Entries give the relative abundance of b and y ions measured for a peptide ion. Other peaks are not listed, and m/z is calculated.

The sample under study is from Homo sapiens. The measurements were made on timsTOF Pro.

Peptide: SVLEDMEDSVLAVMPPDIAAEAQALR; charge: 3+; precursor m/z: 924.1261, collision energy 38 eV
288.20 / 6 = y2
300.19 / 7 = b3
429.23 / 3 = b4
487.30 / 7 = y4
544.26 / 5 = b5
558.34 / 6 = y5
577.81 / 10 = y11²⁺
626.34 / 100 = y12²⁺
675.30 / 8 = b6
687.38 / 12 = y6
691.86 / 10 = y13²⁺
741.39 / 8 = y14²⁺
758.42 / 10 = y7
804.34 / 7 = b7
829.45 / 13 = y8
919.37 / 6 = b8
942.54 / 10 = y9
984.02 / 1 = y19²⁺
1006.40 / 13 = b9
1057.56 / 4 = y10
1105.47 / 3 = b10
1154.62 / 11 = y11
1218.56 / 5 = b11
1251.67 / 13 = y12
1289.59 / 1 = b12
1382.71 / 5 = y13
1388.66 / 2 = b13
1519.70 / 5 = b14

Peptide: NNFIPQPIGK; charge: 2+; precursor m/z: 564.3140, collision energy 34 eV
229.09 / 100 = b2
376.16 / 59 = b3
414.27 / 99 = y4
489.25 / 56 = b4
542.33 / 34 = y5
639.38 / 91 = y6
752.47 / 50 = y7
811.41 / 30 = b7
899.53 / 46 = y8
1013.58 / 17 = y9

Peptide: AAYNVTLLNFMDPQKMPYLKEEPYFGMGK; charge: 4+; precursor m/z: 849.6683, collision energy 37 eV
306.14 / 49 = b3
392.20 / 56 = y4
420.19 / 54 = b4
519.26 / 66 = b5
539.26 / 25 = y5
593.28 / 63 = y10²⁺
620.30 / 54 = b6
779.88 / 55 = y13²⁺
799.38 / 44 = y7
928.42 / 44 = y8
960.51 / 84 = b9
1022.01 / 47 = y17²⁺
1057.47 / 49 = y9
1185.56 / 13 = y10
1218.58 / 54 = y20²⁺
1275.60 / 96 = y21²⁺
1332.14 / 100 = y22²⁺
1461.71 / 42 = y12

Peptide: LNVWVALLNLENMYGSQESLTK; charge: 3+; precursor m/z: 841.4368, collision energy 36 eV
228.13 / 46 = b2
248.16 / 100 = y2
327.20 / 45 = b3
448.28 / 95 = y4
506.75 / 98 = y9²⁺
513.28 / 75 = b4
577.32 / 62 = y5
612.35 / 61 = b5
629.29 / 79 = y11²⁺
683.39 / 62 = b6
705.38 / 52 = y6
792.41 / 81 = y7
796.47 / 7 = b7
807.38 / 65 = y14²⁺
849.43 / 86 = y8
909.56 / 45 = b8
955.98 / 61 = y17²⁺
1012.49 / 41 = y9
1023.60 / 81 = b9
1136.68 / 81 = b10
1143.54 / 69 = y10
1257.58 / 33 = y11
1510.81 / 9 = b13

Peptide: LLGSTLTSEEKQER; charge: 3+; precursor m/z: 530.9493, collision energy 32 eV
227.18 / 56 = b2
472.28 / 7 = b5
560.29 / 83 = y9²⁺
560.32 / 69 = y4
610.81 / 55 = y10²⁺
682.84 / 97 = y12²⁺
689.36 / 41 = y5
905.43 / 100 = y7
1006.48 / 32 = y8
1119.56 / 31 = y9

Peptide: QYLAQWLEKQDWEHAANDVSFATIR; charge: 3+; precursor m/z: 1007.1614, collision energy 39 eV
460.29 / 83 = y4
694.39 / 64 = y6
793.46 / 60 = y7
808.89 / 94 = y14²⁺
930.44 / 100 = y16²⁺
999.48 / 70 = b16²⁺
1022.53 / 39 = y9
1093.56 / 70 = y10
1208.59 / 25 = y20²⁺
1272.62 / 60 = y21²⁺

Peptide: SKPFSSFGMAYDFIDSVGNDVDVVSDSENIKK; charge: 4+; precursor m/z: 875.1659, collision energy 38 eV
419.71 / 52 = b8²⁺
502.33 / 55 = y4
510.27 / 49 = y9²⁺
547.29 / 15 = b5
659.79 / 35 = b12²⁺
718.41 / 41 = y6
724.37 / 26 = y13²⁺
733.33 / 43 = b13²⁺
781.39 / 61 = b7
781.39 / 38 = y14²⁺
809.90 / 73 = y15²⁺
838.41 / 52 = b8
847.38 / 61 = b15²⁺
902.95 / 46 = y17²⁺
920.47 / 20 = y8
960.46 / 100 = y18²⁺
969.45 / 52 = b9
1017.01 / 66 = y19²⁺
1019.54 / 31 = y9
1040.49 / 41 = b10
1090.54 / 49 = y20²⁺
1118.61 / 18 = y10
1203.55 / 31 = b11
1233.63 / 22 = y11
1318.58 / 42 = b12

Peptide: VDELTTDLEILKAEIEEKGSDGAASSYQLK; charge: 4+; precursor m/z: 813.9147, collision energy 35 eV
260.20 / 81 = y2
344.15 / 100 = b3
457.23 / 35 = b4
558.28 / 37 = b5
656.33 / 46 = y13²⁺
659.32 / 78 = b6
720.85 / 81 = y14²⁺
725.38 / 81 = y6
785.91 / 77 = b14²⁺
841.92 / 84 = y16²⁺
842.46 / 39 = b15²⁺
867.46 / 8 = y8
906.44 / 55 = y17²⁺
924.48 / 9 = y9
941.96 / 47 = y18²⁺
971.50 / 62 = b17²⁺
1016.48 / 50 = b9
1062.54 / 62 = y20²⁺
1064.06 / 73 = b19²⁺
1107.57 / 65 = b20²⁺
1240.15 / 80 = y23²⁺

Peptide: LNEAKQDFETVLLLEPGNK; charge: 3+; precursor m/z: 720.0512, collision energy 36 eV
261.16 / 37 = y2
329.18 / 48 = y6²⁺
357.18 / 37 = b3
415.23 / 60 = y4
538.26 / 45 = b9²⁺
544.27 / 31 = y5
556.31 / 38 = b5
588.78 / 62 = b10²⁺
638.31 / 33 = b11²⁺
657.36 / 90 = y6
684.37 / 36 = b6
770.44 / 100 = y7
799.39 / 41 = b7
883.52 / 24 = y8
901.49 / 54 = y16²⁺
946.46 / 34 = b8
982.59 / 36 = y9
1075.51 / 35 = b9
1083.64 / 37 = y10
1212.68 / 46 = y11
1275.62 / 16 = b11
1388.71 / 25 = b12

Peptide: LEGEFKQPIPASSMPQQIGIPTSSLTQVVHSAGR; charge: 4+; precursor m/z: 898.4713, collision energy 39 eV
527.27 / 80 = y5
576.27 / 46 = b5
626.34 / 40 = y6
692.86 / 97 = b13²⁺
704.36 / 83 = b6
720.38 / 69 = y14²⁺
758.38 / 65 = b14²⁺
805.44 / 74 = y16²⁺
832.42 / 51 = b7
861.98 / 80 = y17²⁺
870.93 / 53 = b16²⁺
926.01 / 75 = y18²⁺
929.47 / 69 = b8
934.96 / 83 = b17²⁺
954.51 / 60 = y9
1038.56 / 67 = y20²⁺
1042.56 / 69 = b9
1147.60 / 70 = y22²⁺
1175.61 / 82 = b22²⁺
1275.16 / 100 = y25²⁺

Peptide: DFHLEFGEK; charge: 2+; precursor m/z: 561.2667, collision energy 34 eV
400.16 / 87 = b3
480.25 / 16 = y4
609.29 / 100 = y5
642.29 / 46 = b5
722.37 / 67 = y6
789.36 / 35 = b6
846.38 / 29 = b7
859.43 / 47 = y7
1006.50 / 5 = y8